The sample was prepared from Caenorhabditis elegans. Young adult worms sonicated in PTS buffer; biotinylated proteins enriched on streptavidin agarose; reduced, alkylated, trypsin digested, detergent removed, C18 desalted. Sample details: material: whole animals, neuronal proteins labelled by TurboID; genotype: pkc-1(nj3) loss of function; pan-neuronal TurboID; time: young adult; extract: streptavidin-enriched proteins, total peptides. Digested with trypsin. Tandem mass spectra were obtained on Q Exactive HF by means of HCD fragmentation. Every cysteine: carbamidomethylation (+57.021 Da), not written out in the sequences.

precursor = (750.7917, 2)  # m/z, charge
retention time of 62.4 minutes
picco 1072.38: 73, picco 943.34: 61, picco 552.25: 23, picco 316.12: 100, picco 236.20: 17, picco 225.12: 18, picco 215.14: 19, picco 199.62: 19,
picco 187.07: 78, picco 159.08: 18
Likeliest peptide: ADEIECACCGTSK
Estimated confidence: fairly confident
Not ruled out: n/a
Modified residues: only the fixed ones | Calculated monoisotopic mass: 1499.5691 Da | Error: -0.1 ppm | Matched intensity: 83% | Bond coverage: 5 of 12 | Protein match: Nuclear Pore complex Protein (npp-9, Q86G90) | Precursor neutral mass: 1499.569 Da
Ions assigned:
552.25,y5
943.34,y8
1072.38,y9
187.07,b2
316.12,b3
159.08,a2